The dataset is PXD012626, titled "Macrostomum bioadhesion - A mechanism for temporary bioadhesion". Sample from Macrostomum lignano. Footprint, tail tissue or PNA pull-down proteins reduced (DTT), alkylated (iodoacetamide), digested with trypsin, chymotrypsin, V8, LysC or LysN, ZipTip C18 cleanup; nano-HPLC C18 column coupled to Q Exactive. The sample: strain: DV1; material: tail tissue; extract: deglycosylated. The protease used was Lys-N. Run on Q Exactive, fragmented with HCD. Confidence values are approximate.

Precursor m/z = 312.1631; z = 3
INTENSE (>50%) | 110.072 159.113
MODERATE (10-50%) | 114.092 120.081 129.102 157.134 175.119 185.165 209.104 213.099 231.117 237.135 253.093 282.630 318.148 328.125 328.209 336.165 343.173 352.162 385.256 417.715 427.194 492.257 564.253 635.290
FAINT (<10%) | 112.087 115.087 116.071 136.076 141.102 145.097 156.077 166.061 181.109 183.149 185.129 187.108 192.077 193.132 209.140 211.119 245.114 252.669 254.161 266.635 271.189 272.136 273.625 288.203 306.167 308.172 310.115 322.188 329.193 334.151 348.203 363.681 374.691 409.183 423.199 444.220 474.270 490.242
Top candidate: SVIAHVDHG (99%)
Formula: C40H63N13O13; Precursor mass error: +0.7 ppm; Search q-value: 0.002; Specificity: one end was not made by the enzyme
Annotation:
159.11 a2
110.07 imm. H
282.63 y5^2
209.10 internal-AH
213.10 y2
318.15 y6^2
328.13 y3
427.19 y4
157.13 internal-IA-CO
352.16 internal-HVD
237.14 internal-HV
253.09 internal-DH
564.25 y5
635.29 y6
308.17 internal-AHV
209.14 internal-HV-CO
423.20 internal-AHVD
181.11 internal-AH-CO
273.63 y5-H2O^2
322.19 internal-IAH
187.11 b2
409.18 y4-H2O
185.13 internal-IA
374.69 y7^2
310.12 y3-H2O